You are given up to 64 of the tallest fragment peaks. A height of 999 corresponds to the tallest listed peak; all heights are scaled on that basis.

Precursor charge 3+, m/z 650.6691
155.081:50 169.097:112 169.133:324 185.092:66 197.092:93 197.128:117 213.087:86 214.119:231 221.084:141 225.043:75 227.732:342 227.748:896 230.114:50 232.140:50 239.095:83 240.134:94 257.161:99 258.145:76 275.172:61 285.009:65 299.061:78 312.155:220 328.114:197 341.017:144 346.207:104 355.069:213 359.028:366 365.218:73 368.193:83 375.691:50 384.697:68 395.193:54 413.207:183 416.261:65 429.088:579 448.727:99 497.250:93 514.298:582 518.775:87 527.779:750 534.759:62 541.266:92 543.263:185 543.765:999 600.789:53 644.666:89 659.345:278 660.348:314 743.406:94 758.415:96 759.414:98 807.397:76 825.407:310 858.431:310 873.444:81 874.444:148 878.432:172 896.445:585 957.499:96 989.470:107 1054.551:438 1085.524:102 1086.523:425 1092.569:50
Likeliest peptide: TPGPLSSQGAPVDTQPAAQK - 90%
Modifications: none | Mass error: +0.0 ppm | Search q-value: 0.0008 | Precursor neutral mass: 1948.985 Da | Stretches of unproven order: T1-G9, T14-Q15, P16-A17, Q19-K20
Ion assignments: 240.134: int PAA; 257.161: y2-18; 258.145: y2-17; 275.172: y2; 312.155: int PVD; 346.207: y3; 365.218: int PGPL; 368.193: int QPAA; 514.298: y5; 518.775: y10-18^2; 527.779: y10^2; 644.666: precursor-18^3; 743.406: y7; 807.397: b9-18; 825.407: b9; 858.431: y8; 878.432: b10-18; 896.445: b10; 957.499: y9; 1054.551: y10; 1092.569: b12
Apparently also in the isolation window: VNPDDVGGEALGR, 2+, precursor 649.82. Ions: 214.119: b2; 232.140: y2; 416.261: y4; 659.345: y7; 758.415: y8; 873.444: y9; 1085.524: y11

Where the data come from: Digested with trypsin. These are HCD spectra.